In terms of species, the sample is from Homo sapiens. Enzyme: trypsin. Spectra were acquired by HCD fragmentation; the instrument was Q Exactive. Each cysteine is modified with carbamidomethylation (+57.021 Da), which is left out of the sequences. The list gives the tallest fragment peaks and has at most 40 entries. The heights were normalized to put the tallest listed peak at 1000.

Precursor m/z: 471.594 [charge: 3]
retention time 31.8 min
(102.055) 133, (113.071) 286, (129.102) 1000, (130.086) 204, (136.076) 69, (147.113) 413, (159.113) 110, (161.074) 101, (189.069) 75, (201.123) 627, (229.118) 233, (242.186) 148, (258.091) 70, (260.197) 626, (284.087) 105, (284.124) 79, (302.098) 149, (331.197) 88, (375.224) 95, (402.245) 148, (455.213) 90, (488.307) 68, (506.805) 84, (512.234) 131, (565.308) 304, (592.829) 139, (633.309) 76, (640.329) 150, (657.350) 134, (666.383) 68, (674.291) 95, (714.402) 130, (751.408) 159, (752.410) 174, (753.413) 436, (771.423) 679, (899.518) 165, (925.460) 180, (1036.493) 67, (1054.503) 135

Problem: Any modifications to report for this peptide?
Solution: Modifications to report: none.

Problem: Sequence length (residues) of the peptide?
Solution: 13 residues in total.

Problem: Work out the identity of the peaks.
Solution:
m/z 102.055: imm E
m/z 129.102: y1-H2O+
m/z 130.086: y1-NH3+
m/z 147.113: y1+
m/z 201.123: a2+
m/z 229.118: b2+
m/z 242.186: y2-H2O+
m/z 260.197: y2+
m/z 284.087: int EGD-H2O
m/z 284.124: int GPE
m/z 302.098: int EGD
m/z 375.224: y3+
m/z 455.213: int PEID
m/z 488.307: y4+
m/z 506.805: y9++
m/z 592.829: y11++
m/z 657.350: y12++
m/z 714.402: y6+
m/z 753.413: y7-H2O+
m/z 771.423: y7+
m/z 899.518: y8+
m/z 925.460: b9+

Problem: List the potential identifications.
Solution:
1. VEGDLKGPEIDIK	99%

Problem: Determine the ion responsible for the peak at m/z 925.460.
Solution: Identity of m/z 925.460: b9+ - the first 9 residues (VEGDLKGPE), charge 1+.

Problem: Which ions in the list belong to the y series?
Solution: y1, y2, y3, y4, y6, y7, y8, y9, y11 and y12.

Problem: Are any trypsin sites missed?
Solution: No cut occurred after K6, so the count is 1.

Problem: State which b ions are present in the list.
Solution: b2 and b9.